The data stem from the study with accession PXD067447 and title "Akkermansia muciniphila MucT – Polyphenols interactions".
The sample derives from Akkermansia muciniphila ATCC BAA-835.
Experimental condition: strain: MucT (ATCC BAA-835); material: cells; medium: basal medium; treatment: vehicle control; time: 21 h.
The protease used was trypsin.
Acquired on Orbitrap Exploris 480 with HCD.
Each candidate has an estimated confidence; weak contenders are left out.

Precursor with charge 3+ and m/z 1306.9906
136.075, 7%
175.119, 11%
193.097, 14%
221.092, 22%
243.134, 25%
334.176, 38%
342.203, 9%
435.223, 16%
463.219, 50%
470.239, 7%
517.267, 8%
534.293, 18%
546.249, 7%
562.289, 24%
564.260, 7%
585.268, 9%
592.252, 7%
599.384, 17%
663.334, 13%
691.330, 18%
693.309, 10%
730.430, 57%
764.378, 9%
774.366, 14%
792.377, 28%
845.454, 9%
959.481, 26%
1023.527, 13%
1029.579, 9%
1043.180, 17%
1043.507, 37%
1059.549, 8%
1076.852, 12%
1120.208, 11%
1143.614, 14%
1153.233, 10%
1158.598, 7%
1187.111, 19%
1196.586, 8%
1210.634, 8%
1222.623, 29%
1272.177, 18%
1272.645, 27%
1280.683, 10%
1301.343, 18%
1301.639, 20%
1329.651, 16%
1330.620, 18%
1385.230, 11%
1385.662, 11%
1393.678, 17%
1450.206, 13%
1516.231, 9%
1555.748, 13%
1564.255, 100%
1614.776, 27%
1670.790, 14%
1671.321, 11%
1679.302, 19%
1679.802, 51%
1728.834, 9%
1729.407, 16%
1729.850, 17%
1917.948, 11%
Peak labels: y6 730.430, b4 463.219, b3 334.176, y23++ 1222.623, b7 792.377, y16++ 959.481, internal LE 243.134, b5 562.289, b2 221.092, y22++ 1187.111, y24++ 1272.177, a5 534.293, b6 691.330, y5 599.384, y26++ 1393.678, a4 435.223, y25++ 1329.651, a2 193.097, b7-H2O 774.366, y10 1143.614, y29-NH3++ 1555.748, y17++ 1023.527, a6 663.334, y1 175.119, y16 1917.948, y11 1280.683, internal LEV 342.203, internal PMLQD 585.268, y7 845.454, y9 1029.579, y13-NH3++ 764.378, y21++ 1158.598, Imm-Y 136.075
Candidate: GYLEVETPMLQDVAGGAAAKPFETYHNALDMPLTLR
ID confidence: firm, 99%
Molecular formula: C175H272N44O54S2
Error: +4.3 ppm
Explained intensity: 53%
Bond coverage: 21 of 35
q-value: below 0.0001
Precursor neutral mass: 3917.950 Da